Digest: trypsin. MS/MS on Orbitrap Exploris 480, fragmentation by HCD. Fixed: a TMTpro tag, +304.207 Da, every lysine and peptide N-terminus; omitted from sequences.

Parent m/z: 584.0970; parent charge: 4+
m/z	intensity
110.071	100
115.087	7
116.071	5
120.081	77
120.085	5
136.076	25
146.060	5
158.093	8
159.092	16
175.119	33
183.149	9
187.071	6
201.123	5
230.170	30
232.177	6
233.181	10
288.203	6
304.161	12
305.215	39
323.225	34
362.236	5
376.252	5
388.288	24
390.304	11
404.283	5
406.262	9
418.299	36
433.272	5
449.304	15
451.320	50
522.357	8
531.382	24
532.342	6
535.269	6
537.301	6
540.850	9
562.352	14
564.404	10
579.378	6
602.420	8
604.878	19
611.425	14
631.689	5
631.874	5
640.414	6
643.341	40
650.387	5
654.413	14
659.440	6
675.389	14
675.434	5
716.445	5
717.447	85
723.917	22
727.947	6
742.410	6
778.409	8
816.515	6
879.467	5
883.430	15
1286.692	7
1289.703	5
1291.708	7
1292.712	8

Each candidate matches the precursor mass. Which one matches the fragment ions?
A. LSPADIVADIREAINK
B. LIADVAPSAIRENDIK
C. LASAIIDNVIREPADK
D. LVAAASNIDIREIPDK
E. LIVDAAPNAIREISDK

B - LIADVAPSAIRENDIK. The b and y ion matches total 3 for A, 10 for B, 2 for C, 3 for D and 6 for E.

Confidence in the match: 0.99
Explained peaks:
intact tag	305.215
a1	390.304
b1	418.299
y1	451.320
b2	531.382
y2	564.404
b3	602.420
y8 2+	631.874
y9 2+	675.389
b4	717.447
y10 2+	723.917
b5	816.515